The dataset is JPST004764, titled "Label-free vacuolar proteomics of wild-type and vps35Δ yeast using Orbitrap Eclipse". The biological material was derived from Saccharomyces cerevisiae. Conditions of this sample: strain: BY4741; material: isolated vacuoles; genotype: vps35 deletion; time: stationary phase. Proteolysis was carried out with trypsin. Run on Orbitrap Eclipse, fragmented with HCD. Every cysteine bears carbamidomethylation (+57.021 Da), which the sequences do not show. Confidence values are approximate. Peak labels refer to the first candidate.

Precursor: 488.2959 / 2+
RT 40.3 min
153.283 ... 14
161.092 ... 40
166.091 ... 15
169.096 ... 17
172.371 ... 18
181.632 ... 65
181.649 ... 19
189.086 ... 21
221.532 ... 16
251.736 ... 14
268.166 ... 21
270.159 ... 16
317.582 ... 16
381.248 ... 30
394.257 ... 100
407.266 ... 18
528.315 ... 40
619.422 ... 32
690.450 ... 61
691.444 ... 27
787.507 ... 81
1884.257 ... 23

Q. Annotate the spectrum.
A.
ion	m/z
y7²⁺	394.257
y7	787.507
y6	690.450
PAVLF internal	528.315
a2	161.092
y5	619.422
PAVL internal	381.248
PAV internal	268.166
b2	189.086
y3	407.266
PA internal	169.096

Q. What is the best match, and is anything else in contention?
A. TSPAVLFIK
Confidence: confident, 99%

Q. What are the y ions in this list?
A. y3, y5, y6 and y7.